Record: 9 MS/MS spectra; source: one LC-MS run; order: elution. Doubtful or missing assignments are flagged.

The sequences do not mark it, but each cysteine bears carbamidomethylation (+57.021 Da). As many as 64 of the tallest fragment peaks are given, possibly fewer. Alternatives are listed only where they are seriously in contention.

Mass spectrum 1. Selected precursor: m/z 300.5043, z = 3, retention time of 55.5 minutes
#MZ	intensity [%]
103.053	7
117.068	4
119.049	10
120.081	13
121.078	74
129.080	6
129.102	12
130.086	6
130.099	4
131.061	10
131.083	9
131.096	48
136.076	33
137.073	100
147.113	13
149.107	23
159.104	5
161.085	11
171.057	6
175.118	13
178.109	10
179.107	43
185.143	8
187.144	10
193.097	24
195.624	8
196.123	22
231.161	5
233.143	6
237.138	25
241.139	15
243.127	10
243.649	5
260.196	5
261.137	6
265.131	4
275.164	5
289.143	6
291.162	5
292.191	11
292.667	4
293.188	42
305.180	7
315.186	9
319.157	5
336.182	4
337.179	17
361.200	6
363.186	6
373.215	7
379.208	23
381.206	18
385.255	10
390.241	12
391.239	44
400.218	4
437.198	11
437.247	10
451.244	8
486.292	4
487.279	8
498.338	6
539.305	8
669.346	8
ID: unknown

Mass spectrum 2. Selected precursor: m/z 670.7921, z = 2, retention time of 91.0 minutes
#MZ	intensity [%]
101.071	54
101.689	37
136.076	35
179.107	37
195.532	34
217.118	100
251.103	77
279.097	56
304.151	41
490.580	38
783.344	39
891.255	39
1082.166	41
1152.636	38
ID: DYQYPNQQSPT (likely, 65%)
Matched peaks: Imm-Q (101.071), Imm-Y (136.076), y2 (217.118), a2 (251.103), b2 (279.097), y3 (304.151)

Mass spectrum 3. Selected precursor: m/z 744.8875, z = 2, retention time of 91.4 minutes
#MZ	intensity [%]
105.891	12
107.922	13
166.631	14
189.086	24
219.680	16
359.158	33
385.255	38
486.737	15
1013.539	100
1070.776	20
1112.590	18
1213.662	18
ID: STSTVGQESNLPLR (very likely, 90%)
Share of listed intensity explained: 72%
Protein match: Hydroperoxide lyase (hpl, Q8L6G1)
Position in protein: 57-70
Cleavage: one end was not made by the enzyme
Matched peaks: b2 (189.086), b4-H2O (359.158), y3 (385.255), y9 (1013.539), y10 (1112.590), y11 (1213.662)

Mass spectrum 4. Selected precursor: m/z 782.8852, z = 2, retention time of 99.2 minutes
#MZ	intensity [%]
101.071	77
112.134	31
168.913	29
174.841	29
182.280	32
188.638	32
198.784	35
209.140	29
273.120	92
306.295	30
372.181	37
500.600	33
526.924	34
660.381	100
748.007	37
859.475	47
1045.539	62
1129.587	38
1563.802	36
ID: SGQVM[Oxidation]ADAQPIFQR as its M+1 isotope (very likely, 90%)
Share of listed intensity explained: 45%
Protein match: methionine--tRNA ligase (LOC112292316, A9SCS9)
Position in protein: 583-596
Matched peaks: Imm-Q (101.071), b3 (273.120), y5 (660.381), y7 (859.475), y9 (1045.539)

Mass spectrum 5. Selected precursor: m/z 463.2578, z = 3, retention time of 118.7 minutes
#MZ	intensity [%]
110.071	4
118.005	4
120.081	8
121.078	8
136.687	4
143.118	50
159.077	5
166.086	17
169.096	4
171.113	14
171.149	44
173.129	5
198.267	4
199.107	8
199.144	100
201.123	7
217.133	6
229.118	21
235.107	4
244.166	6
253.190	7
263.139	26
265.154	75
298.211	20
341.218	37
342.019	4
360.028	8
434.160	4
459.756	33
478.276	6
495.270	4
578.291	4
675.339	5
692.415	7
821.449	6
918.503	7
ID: GLLDAPETIHPPK (near certain, 99%)
Share of listed intensity explained: 31%
Cleavage: one end was not made by the enzyme
Matched peaks: Imm-H (110.071), a2 (143.118), b2 (171.113), y2 (244.166), y3 (341.218), y8²⁺ (459.756), y4 (478.276), y9²⁺ (495.270), int(PETIH) (578.291), y6 (692.415), y7 (821.449), y8 (918.503)

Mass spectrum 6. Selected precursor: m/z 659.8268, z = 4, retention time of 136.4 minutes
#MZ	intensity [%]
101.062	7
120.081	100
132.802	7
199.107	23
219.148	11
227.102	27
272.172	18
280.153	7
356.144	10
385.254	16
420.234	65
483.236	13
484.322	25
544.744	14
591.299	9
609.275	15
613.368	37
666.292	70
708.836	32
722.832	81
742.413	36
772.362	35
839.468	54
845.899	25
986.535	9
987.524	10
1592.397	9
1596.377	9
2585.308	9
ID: TFTM[Oxidation]EGSGMKSKNGELPPDAGVIPR as its M+1 isotope (long shot, 35%); alternatively TFTMEGSGM[Oxidation]KSKNGELPPDAGVIPR as its M+1 isotope (long shot, 20%)
The doubt is over which residue is modified.
Matched peaks, taking the likeliest candidate: Imm-F (120.081), y2 (272.172), y3 (385.254), y4 (484.322), y16²⁺ (839.468)

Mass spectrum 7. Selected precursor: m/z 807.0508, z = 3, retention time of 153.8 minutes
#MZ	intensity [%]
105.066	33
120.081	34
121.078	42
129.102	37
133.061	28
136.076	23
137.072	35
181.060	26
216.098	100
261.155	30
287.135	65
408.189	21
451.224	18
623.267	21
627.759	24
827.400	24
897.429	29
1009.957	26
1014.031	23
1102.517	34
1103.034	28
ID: SQALSDFYDQWKEEALVM[Oxidation]NK as its M+1 isotope (very likely, 90%)
Share of listed intensity explained: 48%
Protein match: Puromycin-sensitive aminopeptidase (LOC112277956, A0A2K1IBD5)
Position in protein: 888-907
Matched peaks: Imm-F (120.081), y1-H2O (129.102), Imm-Y (136.076), b2 (216.098), y2 (261.155), b3 (287.135), y3 (408.189), y16²⁺ (1009.957)

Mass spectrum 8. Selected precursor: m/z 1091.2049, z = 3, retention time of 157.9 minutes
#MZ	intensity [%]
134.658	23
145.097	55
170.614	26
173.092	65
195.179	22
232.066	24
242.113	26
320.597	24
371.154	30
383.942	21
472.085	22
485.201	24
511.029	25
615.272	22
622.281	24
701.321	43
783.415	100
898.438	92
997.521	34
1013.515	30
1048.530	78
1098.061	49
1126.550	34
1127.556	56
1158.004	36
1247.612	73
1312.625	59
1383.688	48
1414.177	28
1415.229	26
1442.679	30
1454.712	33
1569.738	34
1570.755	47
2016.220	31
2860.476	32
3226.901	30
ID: TASEGGFQNNAVATAAVLDAASVEVN[Deamidated]GRPYYK (very likely, 90%)
Share of listed intensity explained: 57%
Protein match: 23 kDa subunit of oxygen evolving system of photosystem II (LOC112288622, A0A2K1JUF3)
Position in protein: 181-212
Matched peaks: a2 (145.097), b2 (173.092), b3-H2O (242.113), b4-H2O (371.154), b6-H2O (485.201), y6 (783.415), y7 (898.438), y8 (997.521), y20²⁺ (1048.530), y21²⁺ (1098.061), y9 (1126.550), y24²⁺ (1247.612), y12 (1383.688), y13 (1454.712), y14 (1569.738), y14 iso1 (1570.755)

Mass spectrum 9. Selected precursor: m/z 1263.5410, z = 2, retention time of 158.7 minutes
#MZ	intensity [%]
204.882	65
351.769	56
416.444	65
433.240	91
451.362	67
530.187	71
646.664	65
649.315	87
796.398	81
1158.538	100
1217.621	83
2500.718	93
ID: M[Oxidation]PSDTTVGGGDDAFNTFFSETGAGK as its M+1 isotope (toss-up, 60%)
Matched peaks: y5 (433.240), b5-H2O (530.187), y7 (649.315), y8 (796.398), y11 (1158.538)

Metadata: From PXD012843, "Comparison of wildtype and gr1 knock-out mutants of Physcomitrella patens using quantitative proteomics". Origin (species): Physcomitrium patens. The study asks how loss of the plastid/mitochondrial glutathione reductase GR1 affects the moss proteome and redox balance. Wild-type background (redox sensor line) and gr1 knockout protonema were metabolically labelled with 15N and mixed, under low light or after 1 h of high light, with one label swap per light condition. Sample details: material: protonema; treatment: low light; mixed genotypes: wild type background (plastid roGFP2 sensor line) and gr1 knockout. Proteins were subjected to digestion with trypsin. Instrument: Q Exactive (fragmentation by HCD).